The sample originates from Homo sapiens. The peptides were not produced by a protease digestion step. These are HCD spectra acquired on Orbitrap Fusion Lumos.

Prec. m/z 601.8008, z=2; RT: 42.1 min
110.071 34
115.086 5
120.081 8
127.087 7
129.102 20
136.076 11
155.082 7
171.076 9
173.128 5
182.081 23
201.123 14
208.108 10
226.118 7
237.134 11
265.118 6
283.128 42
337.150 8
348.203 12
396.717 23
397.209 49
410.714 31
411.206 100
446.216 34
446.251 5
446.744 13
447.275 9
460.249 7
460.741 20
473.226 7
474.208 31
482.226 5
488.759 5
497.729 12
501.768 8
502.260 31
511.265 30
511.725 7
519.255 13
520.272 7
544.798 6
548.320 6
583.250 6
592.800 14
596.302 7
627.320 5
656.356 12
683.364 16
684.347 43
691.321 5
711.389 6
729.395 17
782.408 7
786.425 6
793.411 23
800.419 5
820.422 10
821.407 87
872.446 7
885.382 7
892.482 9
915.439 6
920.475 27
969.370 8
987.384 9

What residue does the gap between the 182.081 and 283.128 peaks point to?
Observed difference: 101.047. Matching residue: threonine (T). Residue mass: 101.048.

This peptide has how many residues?
The peptide has 10 residues.

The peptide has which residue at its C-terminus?
Y (tyrosine).

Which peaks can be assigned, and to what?
imm H 110.071
imm Y 136.076
internal VT-CO 173.128
y1 182.081
internal VT 201.123
internal PQ 226.118
internal HV 237.134
y2-H2O 265.118
y2 283.128
b3 337.150
internal HPL 348.203
b7 2+ 411.206
a4 446.216
internal PLHV 447.275
b8 2+ 460.741
b4 474.208
y8-H2O 2+ 488.759
b9-H2O 2+ 502.260
b9 2+ 511.265
y4 519.255
internal PLHVT 548.320
parent-H2O 2+ 592.800
a6 656.356
b6 684.347
y6-H2O 711.389
y6 729.395
a7 793.411
b7 821.407
a8 892.482
b8 920.475

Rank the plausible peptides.
[Gln->pyro-Glu]-QPQHPLHVTY, probability 99%

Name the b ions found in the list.
b3, b4, b6, b7, b8 and b9.

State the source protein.
Phosphatidylethanolamine-binding protein 1 (PEBP1, P30086), residues 20 to 29.